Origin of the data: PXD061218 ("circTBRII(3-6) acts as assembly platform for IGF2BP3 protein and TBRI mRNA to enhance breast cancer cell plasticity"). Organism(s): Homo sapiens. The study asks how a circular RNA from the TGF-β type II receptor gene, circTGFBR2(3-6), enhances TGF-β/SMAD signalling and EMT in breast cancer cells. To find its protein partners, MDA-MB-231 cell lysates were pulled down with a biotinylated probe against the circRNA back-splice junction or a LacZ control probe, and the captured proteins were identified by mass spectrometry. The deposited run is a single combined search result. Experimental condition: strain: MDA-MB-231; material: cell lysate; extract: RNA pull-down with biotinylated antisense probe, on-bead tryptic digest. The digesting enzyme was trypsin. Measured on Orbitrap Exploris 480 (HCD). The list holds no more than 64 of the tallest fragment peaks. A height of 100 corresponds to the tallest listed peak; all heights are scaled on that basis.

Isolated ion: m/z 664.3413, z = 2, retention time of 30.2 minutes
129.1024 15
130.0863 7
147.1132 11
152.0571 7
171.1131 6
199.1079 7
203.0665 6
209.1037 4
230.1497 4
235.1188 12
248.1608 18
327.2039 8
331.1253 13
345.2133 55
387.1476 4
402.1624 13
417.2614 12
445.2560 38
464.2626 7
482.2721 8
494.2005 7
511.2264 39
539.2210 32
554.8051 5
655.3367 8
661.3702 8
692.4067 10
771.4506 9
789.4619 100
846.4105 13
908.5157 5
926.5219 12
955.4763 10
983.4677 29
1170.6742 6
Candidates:
1. SDQAHPPIHPTK | near certain, 99%
Formula: C58H90N18O18
Monoisotopic mass: 1326.6680 Da
Explained intensity: 91%
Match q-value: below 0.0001
Protein: DNA topoisomerase 3-alpha (TOP3A, Q13472)
Protein's organism: Homo sapiens
Observed mass: 1326.668 Da
Order not fixed by the main ion series: S1-D2, P7-I8
Peak identities:
y1: 147.11
y2: 248.16
y3: 345.21
y4: 482.27
y6: 692.41
y7: 789.46
y8: 926.52
b2: 203.07
b3: 331.13
b4: 402.16
b5: 539.22
b8: 846.41
b9: 983.47
y1-H2O: 129.10
y1-NH3: 130.09
y2-H2O: 230.15
y3-H2O: 327.20
y4-H2O: 464.26
y7-H2O: 771.45
y8-H2O: 908.52
a5: 511.23
a9: 955.48
p-H2O++: 655.34
internal PT-CO: 171.11
internal PT: 199.11
internal AH: 209.10
internal HP: 235.12
internal HPPI: 445.26